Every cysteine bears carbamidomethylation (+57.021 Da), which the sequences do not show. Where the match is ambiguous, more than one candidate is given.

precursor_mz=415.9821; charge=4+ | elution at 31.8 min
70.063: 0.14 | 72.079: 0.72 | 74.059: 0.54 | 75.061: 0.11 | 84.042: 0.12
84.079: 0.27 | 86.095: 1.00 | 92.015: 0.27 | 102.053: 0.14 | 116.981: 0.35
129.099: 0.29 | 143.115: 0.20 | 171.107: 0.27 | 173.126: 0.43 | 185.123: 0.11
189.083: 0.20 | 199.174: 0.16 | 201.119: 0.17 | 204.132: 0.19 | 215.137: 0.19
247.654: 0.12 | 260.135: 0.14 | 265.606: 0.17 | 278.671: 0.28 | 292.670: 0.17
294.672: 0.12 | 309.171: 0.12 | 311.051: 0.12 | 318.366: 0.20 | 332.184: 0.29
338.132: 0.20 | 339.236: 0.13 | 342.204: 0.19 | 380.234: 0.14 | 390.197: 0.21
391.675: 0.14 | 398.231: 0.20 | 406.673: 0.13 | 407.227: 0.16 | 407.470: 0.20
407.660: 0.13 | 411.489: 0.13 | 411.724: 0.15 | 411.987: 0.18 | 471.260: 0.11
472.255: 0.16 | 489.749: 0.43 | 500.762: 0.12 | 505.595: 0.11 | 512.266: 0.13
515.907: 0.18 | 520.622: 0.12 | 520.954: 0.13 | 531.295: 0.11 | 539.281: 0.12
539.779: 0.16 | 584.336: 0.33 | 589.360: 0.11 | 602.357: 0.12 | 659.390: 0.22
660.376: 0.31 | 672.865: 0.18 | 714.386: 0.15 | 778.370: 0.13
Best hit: TSKPGIVSIDIHHEK
ID confidence: 0.99
Modified residues: none
Formula: C73H121N21O23
Monoisotopic mass: 1659.8944 Da
Precursor mass error: +2.9 ppm
Explained intensity: 44%
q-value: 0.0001
Protein: Pre-mRNA-processing factor 19 (L484_005710, W9QQ07)
Position in protein: 270-284
Precursor neutral mass: 1659.899 Da
Peak annotations:
m/z 70.063: imm(P)
m/z 72.079: imm(V)
m/z 74.059: y1(2+)
m/z 84.042: imm(E-H2O)
m/z 84.079: imm(K-NH3)
m/z 86.095: imm(L/I)
m/z 102.053: imm(E)
m/z 189.083: b2
m/z 260.135: y6(3+)
m/z 292.670: b6(2+)
m/z 332.184: y5(2+)
m/z 342.204: b7(2+)
m/z 411.724: parent-NH3(4+)
m/z 471.260: b5
m/z 489.749: y8(2+)
m/z 505.595: b14(3+)
m/z 520.622: y14(3+)
m/z 520.954: y14(3+) iso1
m/z 539.281: y9(2+)
m/z 539.779: y9(2+) iso1
m/z 584.336: b6
m/z 672.865: y12(2+)
m/z 778.370: y6

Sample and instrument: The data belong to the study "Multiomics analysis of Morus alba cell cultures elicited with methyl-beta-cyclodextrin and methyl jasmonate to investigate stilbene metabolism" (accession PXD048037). Sample origin: Morus alba. Sample details: material: suspension culture cells; extract: total protein, phenol extraction, tryptic digest. Digestion was done with trypsin. MS instrument: 6550 iFunnel Q-TOF LC/MS | fragmentation: CID.